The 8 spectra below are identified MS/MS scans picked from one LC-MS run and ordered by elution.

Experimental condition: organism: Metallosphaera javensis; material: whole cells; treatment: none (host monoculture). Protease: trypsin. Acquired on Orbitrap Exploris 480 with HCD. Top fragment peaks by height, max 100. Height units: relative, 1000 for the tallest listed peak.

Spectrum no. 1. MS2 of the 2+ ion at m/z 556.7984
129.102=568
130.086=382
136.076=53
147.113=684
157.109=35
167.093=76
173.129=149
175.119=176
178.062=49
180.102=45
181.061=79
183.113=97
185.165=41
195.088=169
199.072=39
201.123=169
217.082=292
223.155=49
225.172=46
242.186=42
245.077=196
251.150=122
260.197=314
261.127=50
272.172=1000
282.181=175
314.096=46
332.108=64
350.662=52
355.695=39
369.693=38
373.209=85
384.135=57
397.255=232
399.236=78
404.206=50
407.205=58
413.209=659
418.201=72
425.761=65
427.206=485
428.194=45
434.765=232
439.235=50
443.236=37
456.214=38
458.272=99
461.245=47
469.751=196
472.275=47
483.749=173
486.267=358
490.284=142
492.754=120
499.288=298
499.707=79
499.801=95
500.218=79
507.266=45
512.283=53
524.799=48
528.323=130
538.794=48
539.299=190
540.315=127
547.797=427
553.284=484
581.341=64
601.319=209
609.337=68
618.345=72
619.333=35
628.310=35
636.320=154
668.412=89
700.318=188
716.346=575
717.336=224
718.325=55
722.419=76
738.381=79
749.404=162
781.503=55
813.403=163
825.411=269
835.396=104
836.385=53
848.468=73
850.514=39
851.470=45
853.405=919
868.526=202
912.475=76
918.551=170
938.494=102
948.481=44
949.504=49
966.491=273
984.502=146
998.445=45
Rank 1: VTVIM(ox)PSHGR
ID confidence: 99%
Not ruled out: none
Precursor neutral mass: 1111.582 Da
Annotation: y1 (175.119); y5 (553.284); y6 (700.318); y6++ (350.662); y7 (813.403); y7++ (407.205); y8 (912.475); y9++ (507.266); b2 (201.123); y1-H2O (157.109); y6-CH4SO (636.320); y7-CH4SO (749.404); y8-CH4SO (848.468); b2-H2O (183.113); b3-H2O (282.181); a2 (173.129); prec-CH4SO++ (524.799); prec-H2O++ (547.797)

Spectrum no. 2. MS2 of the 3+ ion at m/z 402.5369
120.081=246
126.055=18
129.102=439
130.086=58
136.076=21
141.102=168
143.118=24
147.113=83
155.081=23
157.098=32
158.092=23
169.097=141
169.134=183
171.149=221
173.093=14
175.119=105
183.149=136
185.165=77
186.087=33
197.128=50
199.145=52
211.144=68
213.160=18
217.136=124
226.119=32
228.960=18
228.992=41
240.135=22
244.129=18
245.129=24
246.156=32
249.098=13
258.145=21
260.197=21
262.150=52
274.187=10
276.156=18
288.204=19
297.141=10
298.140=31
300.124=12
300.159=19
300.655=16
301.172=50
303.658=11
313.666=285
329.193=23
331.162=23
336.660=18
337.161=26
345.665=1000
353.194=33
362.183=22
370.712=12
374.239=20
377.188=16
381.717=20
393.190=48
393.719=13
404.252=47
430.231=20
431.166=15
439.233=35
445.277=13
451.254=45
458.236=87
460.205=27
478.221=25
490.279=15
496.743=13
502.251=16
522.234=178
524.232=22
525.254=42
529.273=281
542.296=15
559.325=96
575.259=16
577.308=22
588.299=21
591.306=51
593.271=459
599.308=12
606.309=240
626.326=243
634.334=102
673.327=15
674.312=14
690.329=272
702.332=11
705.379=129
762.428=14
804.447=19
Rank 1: GVGDDKGSLMAR
ID confidence: 90%
Not ruled out: none
Precursor neutral mass: 1204.589 Da
Annotation: y1 (175.119); y2 (246.156); y4 (490.279); y5 (577.308); y6 (634.334); y7 (762.428); y7++ (381.717); y8++ (439.233); y9++ (496.743); y10++ (525.254); b2 (157.098); y1-NH3 (158.092); y8-H2O++ (430.231); a2 (129.102)

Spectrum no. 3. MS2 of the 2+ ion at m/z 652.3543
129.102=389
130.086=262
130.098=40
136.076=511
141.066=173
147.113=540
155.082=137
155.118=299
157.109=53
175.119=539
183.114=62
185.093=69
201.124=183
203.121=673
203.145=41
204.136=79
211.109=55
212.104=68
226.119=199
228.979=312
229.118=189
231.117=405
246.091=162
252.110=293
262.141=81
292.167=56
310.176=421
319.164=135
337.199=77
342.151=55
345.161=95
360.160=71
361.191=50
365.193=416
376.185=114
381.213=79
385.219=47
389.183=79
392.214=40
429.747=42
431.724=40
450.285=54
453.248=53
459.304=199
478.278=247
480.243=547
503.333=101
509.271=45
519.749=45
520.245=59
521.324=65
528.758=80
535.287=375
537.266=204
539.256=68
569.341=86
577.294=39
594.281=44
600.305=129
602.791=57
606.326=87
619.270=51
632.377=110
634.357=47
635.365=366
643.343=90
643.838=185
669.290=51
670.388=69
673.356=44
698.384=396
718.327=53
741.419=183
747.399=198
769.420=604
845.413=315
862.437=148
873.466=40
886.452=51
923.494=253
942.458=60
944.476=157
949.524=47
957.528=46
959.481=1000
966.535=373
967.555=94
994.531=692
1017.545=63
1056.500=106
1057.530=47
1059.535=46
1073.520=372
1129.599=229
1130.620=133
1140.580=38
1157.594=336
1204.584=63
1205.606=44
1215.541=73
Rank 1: RVIAEEAPGAYK
ID confidence: 99%
Not ruled out: none
Precursor neutral mass: 1302.694 Da
Annotation: y1 (147.113); y2 (310.176); y3 (381.213); y5 (535.287); y6 (606.326); b5 (569.341); b6 (698.384); b7 (769.420); b9 (923.494); b10 (994.531); b11 (1157.594); y1-H2O (129.102); y1-NH3 (130.086); y2-H2O (292.167); b9-H2O++ (453.248); a6 (670.388); a10 (966.535); a11 (1129.599); prec-H2O++ (643.343); prec-NH3++ (643.838); APG internal (226.119); PGAY internal (389.183); Y immonium (136.076)

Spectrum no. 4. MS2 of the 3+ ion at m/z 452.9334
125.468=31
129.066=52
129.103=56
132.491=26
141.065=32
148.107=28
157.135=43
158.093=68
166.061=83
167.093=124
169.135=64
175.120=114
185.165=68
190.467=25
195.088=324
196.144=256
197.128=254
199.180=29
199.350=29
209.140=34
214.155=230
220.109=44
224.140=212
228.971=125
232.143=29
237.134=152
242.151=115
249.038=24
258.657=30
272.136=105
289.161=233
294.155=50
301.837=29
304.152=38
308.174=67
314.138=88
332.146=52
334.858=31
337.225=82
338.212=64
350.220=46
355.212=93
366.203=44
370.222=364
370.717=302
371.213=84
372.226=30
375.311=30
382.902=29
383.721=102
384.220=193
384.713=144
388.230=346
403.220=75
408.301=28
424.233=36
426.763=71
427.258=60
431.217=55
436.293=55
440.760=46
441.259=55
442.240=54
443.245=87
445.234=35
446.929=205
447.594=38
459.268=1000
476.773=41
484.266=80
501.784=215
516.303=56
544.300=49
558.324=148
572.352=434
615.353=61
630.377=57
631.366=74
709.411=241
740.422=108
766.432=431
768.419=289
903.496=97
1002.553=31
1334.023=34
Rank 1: QLIVHGHIAVGGR
ID confidence: 99%
Not ruled out: none
Precursor neutral mass: 1355.778 Da
Annotation: y1 (175.120); y2 (232.143); y3 (289.161); y4 (388.230); y5 (459.268); y6 (572.352); y7 (709.411); y7++ (355.212); y8 (766.432); y8++ (383.721); y9 (903.496); y10 (1002.553); y10++ (501.784); y10+++ (334.858); y11++ (558.324); b2 (242.151); y1-NH3 (158.093); y3-NH3 (272.136); y4-H2O (370.222); y5-NH3 (442.240); b2-H2O (224.140); b3-H2O (337.225); b3-NH3 (338.212); b4-H2O (436.293); b6-H2O (630.377); b6-NH3 (631.366); b7-NH3 (768.419); b7-H2O++ (384.220); b7-NH3++ (384.713); b8-H2O++ (440.760); b8-NH3++ (441.259); b9-NH3++ (476.773); a2 (214.155); prec-H2O+++ (446.929); HG-CO internal (167.093); HG internal (195.088); VH-CO internal (209.140); VH internal (237.134); VHG internal (294.155); GHI internal (308.174); HGH internal (332.146); IVH internal (350.220); VHGH internal (431.217); HGHI internal (445.234)

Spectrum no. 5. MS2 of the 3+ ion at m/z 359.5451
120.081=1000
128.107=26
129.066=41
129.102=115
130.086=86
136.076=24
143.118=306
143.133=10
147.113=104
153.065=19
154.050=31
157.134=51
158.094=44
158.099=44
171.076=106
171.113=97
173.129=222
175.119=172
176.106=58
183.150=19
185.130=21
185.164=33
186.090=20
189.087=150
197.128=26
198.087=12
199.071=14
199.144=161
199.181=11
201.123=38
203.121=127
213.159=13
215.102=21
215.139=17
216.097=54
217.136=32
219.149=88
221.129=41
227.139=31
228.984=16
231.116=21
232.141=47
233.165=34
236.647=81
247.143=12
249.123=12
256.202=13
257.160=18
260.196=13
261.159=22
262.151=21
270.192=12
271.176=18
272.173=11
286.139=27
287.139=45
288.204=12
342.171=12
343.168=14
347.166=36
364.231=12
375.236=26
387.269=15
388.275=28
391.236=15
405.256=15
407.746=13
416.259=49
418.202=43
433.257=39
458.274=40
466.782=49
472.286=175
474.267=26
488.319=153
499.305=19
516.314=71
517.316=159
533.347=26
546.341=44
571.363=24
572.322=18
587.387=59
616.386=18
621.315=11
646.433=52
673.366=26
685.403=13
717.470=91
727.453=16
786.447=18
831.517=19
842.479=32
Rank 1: RIYLLADGR
ID confidence: 90%
Not ruled out: none
Precursor neutral mass: 1075.613 Da
Annotation: y1 (175.119); y2 (232.141); y3 (347.166); y4 (418.202); b2 (270.192); b3 (433.257); b4 (546.341); y1-NH3 (158.094); a3 (405.256); Y immonium (136.076)

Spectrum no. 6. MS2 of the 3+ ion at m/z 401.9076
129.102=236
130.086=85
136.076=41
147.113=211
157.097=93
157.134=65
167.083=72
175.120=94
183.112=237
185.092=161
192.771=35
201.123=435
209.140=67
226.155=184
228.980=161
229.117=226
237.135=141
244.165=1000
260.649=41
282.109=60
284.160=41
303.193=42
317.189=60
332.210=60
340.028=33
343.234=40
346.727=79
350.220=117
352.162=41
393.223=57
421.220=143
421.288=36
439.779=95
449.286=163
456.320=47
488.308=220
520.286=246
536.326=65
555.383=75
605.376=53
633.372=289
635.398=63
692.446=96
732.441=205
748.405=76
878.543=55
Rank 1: IDPSVHVLVPK
ID confidence: 99%
Not ruled out: none
Precursor neutral mass: 1202.701 Da
Annotation: y1 (147.113); y2 (244.165); y3 (343.234); y4 (456.320); y5 (555.383); y6 (692.446); y6++ (346.727); y8 (878.543); y8++ (439.779); y9++ (488.308); b2 (229.117); b7 (748.405); y1-H2O (129.102); y1-NH3 (130.086); y2-H2O (226.155); a2 (201.123); PS-CO internal (157.097); PS-H2O internal (167.083); PS internal (185.092); VH-CO internal (209.140); VH internal (237.135); PSV internal (284.160); HVL internal (350.220); PSVH internal (421.220); VHVL internal (449.286); PSVHV internal (520.286); PSVHVL internal (633.372)

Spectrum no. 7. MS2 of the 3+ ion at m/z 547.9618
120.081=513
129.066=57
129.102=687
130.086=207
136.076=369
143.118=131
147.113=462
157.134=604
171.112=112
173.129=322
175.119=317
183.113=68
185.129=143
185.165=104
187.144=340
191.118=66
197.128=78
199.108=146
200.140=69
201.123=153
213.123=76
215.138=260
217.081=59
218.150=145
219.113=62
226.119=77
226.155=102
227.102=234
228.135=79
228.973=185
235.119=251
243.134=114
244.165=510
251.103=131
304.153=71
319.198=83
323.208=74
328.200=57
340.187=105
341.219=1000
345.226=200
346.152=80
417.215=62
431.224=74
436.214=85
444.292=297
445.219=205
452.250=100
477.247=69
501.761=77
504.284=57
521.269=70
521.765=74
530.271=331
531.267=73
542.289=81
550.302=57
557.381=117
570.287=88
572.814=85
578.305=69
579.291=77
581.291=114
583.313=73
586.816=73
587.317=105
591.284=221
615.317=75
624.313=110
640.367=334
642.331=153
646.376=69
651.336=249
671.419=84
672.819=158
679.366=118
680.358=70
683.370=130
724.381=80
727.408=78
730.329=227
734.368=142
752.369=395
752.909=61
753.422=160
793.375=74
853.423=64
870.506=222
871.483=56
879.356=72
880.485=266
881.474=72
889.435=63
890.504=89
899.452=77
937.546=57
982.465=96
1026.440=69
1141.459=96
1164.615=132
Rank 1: HPELFQHLGIEPPK
ID confidence: 99%
Not ruled out: none
Precursor neutral mass: 1640.864 Da
Annotation: y1 (147.113); y2 (244.165); y3 (341.219); y3++ (171.112); y6 (640.367); y8 (890.504); y13++ (752.909); b2 (235.119); b4 (477.247); b5 (624.313); b6 (752.369); b7 (889.435); b7++ (445.219); b8++ (501.761); b9++ (530.271); b10++ (586.816); b11++ (651.336); y1-H2O (129.102); y1-NH3 (130.086); y2-H2O (226.155); y3-H2O (323.208); y4-H2O (452.250); b3-H2O (346.152); b6-H2O (734.368); b7-H2O++ (436.214); b9-H2O++ (521.269); b9-NH3++ (521.765); b10-NH3++ (578.305); b11-H2O++ (642.331); a6 (724.381); prec-NH3+++ (542.289); PEL internal (340.187); PELFQ internal (615.317); F immonium (120.081); b10++ M+1 (587.317)

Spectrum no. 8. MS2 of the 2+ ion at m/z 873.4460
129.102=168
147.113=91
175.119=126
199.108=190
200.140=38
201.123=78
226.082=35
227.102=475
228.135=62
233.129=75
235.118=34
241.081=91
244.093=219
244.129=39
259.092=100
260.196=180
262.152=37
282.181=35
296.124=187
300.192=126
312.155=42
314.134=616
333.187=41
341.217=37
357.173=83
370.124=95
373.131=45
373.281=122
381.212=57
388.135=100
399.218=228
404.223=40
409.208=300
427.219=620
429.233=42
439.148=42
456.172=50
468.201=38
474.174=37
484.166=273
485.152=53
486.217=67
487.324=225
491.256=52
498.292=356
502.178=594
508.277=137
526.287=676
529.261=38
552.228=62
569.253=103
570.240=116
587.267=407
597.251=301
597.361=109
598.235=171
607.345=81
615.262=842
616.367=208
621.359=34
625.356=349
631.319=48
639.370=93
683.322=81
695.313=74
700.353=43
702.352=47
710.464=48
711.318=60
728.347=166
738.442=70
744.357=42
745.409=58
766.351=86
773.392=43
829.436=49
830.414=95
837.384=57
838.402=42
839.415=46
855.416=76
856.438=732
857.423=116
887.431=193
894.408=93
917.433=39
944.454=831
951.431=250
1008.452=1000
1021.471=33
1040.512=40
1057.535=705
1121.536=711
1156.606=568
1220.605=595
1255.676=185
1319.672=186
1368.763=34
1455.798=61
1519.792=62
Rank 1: PESLVVLGGGAAGM(ox)SAASR
ID confidence: 99%
Not ruled out: none
Precursor neutral mass: 1744.877 Da
Annotation: y1 (175.119); y2 (262.152); y3 (333.187); y4 (404.223); y5 (491.256); y7 (695.313); y8 (766.351); y9 (837.384); y10 (894.408); y11 (951.431); y12 (1008.452); y13 (1121.536); y14 (1220.605); y15 (1319.672); y17 (1519.792); b2 (227.102); b3 (314.134); b4 (427.219); b5 (526.287); b6 (625.356); b7 (738.442); y7-CH4SO (631.319); y8-CH4SO (702.352); y9-CH4SO (773.392); y10-CH4SO (830.414); y11-CH4SO (887.431); y12-CH4SO (944.454); y13-CH4SO (1057.535); y14-CH4SO (1156.606); y15-CH4SO (1255.676); y16-CH4SO (1368.763); y17-CH4SO (1455.798); b3-H2O (296.124); b4-H2O (409.208); b5-H2O (508.277); b6-H2O (607.345); a2 (199.108); a5 (498.292); a6 (597.361); LGG internal (228.135); SLV-H2O internal (282.181); SLV internal (300.192); ESLV internal (429.233)